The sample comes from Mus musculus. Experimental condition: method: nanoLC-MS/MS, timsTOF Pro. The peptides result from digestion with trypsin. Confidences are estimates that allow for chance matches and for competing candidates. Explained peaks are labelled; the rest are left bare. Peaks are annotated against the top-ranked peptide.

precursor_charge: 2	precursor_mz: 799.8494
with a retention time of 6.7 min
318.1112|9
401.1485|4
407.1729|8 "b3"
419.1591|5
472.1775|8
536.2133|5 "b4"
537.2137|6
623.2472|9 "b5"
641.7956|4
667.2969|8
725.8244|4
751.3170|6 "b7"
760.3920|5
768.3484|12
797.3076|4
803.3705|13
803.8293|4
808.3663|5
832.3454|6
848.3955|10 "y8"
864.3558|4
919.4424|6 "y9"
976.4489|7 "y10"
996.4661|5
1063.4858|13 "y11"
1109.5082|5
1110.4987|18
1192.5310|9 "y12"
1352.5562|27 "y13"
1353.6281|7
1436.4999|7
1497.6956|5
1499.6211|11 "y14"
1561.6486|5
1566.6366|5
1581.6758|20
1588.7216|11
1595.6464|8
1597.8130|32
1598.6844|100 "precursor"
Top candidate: VFC(cam)ESGASAEEVADK
Chance of being right: 99%
Formula: C66H103N17O27S | Precursor error: -5.5 ppm | Bond coverage: 7 of 14 | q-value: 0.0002 | Protein match: Threonine synthase-like 1 (Thnsl1, Q8BH55) | Organism: Mus musculus
Probable second peptide in the scan: MDATANDITNDQYK (2+, m/z 800.35): 318.1112 -> b3 | 419.1591 -> b4 | 667.2969 -> y5 | 768.3484 -> y6 | 832.3454 -> b8 | 1110.4987 -> y9 | 1353.6281 -> y12